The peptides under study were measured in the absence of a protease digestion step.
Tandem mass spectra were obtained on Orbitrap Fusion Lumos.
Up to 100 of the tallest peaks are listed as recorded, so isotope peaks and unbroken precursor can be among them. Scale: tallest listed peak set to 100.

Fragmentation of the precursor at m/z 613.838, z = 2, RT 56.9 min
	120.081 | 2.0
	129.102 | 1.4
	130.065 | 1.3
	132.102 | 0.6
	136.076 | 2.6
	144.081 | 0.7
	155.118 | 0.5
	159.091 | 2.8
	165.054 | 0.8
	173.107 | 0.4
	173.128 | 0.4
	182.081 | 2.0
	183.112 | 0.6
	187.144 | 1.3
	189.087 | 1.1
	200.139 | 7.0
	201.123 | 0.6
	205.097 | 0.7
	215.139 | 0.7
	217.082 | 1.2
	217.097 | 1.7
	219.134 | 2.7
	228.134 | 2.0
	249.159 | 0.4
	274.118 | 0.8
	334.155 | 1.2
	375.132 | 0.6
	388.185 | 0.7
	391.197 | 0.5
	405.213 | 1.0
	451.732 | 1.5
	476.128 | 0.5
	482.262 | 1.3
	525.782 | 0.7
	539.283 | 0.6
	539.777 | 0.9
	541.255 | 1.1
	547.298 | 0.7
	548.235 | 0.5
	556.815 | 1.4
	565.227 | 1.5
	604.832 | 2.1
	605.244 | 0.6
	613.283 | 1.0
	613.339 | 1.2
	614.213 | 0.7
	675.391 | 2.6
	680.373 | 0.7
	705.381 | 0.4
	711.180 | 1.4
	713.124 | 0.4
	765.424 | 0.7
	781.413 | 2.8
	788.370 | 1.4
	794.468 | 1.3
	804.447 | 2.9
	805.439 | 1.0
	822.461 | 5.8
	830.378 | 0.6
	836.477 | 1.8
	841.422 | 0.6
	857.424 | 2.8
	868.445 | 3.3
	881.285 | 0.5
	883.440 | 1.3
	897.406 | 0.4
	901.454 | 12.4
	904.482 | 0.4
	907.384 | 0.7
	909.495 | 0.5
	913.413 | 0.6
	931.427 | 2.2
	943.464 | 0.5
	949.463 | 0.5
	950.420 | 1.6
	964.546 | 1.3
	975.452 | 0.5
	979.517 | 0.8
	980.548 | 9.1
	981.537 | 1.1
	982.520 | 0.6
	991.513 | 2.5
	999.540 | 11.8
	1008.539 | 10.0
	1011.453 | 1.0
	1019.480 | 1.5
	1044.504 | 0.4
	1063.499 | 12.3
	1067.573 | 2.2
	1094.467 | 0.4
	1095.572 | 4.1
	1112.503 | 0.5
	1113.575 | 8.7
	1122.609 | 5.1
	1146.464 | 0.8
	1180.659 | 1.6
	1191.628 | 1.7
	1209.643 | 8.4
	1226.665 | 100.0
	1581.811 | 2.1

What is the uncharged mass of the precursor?
The m/z less the proton mass (1.00728), all multiplied by 2, is 1225.661 Da.

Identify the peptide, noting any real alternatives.
NLYRKFWSL
Match probability: 0.99
Could also be: none

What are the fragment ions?
y1: 132.10
y2: 219.13
y3: 405.21
y5: 680.37
y6: 836.48
y7: 999.54
y8^2: 556.82
b2: 228.13
b3: 391.20
b4: 547.30
b5: 675.39
b6: 822.46
b7: 1008.54
b8: 1095.57
y2-H2O: 201.12
y7-H2O: 981.54
y7-NH3: 982.52
b6-H2O: 804.45
b6-NH3: 805.44
b7-NH3: 991.51
b8-H2O^2: 539.28
b8-NH3^2: 539.78
a2: 200.14
a6: 794.47
a7: 980.55
a8: 1067.57
prec-H2O^2: 604.83
prec: 1226.67
Imm-F: 120.08
Imm-Y: 136.08
Imm-W: 159.09